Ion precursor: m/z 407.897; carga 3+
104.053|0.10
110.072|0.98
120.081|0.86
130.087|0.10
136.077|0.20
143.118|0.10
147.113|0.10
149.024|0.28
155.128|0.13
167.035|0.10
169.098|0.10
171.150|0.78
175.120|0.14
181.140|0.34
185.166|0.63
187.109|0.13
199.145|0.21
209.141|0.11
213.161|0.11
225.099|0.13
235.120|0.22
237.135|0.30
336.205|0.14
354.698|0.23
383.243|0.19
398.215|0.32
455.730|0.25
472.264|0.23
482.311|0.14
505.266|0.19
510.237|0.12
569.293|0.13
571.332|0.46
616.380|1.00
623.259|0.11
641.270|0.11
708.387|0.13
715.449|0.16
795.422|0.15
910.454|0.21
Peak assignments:
181.140 → y1
472.264 → y3
571.332 → y4
708.387 → y5
354.698 → y5++
795.422 → y6
398.215 → y6++
910.454 → y7
455.730 → y7++
505.266 → y8++
213.161 → b2
185.166 → a2
171.150 → internal-VV-CO
199.145 → internal-VV
209.141 → internal-HV-CO
225.099 → internal-SH
237.135 → internal-HV
110.072 → H immonium
136.077 → Y immonium
Peptide: LVVDSHVQYR[Label:13C(6)] 99%
Modifications: a heavy SILAC label on R10; Elemental formula: C48[13C]6H86N16O16; Monoisotopic mass: 1220.6609 Da; Share of listed intensity explained: 57%; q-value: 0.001; Species: Homo sapiens; Residues the ladder does not order: L1-V2, Q8-Y9

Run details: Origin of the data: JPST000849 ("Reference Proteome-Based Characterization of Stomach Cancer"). Sample: Homo sapiens. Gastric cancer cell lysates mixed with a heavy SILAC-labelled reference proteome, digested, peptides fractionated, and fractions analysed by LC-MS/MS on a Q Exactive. Sample conditions: strain: SNU-16; material: cells; health: stomach cancer; fraction: fraction 6. Digestion was done with trypsin. The fragmentation method was HCD, and the measurements were made on Q Exactive.